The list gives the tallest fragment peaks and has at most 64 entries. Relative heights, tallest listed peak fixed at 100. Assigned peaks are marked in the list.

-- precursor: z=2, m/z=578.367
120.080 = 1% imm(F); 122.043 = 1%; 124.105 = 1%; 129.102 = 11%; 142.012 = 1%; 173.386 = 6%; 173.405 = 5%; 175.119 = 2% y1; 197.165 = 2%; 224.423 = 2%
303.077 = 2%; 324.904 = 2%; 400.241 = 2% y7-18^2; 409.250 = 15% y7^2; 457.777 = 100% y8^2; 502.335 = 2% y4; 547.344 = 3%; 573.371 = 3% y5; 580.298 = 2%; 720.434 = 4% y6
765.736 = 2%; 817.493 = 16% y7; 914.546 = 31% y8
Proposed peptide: KIPPFATLIR - 0.99
Modified residues: none
Matched intensity: 82%
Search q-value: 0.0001

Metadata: The analysed material came from Ferrimicrobium acidiphilum DSM 19497. Recorded for this sample: run type: fraction series; strain: DSM 19497; material: cells; fraction: basic reverse phase fraction 05. Cleaved with trypsin. Peptides were fragmented with HCD and the spectra were recorded on Orbitrap Fusion.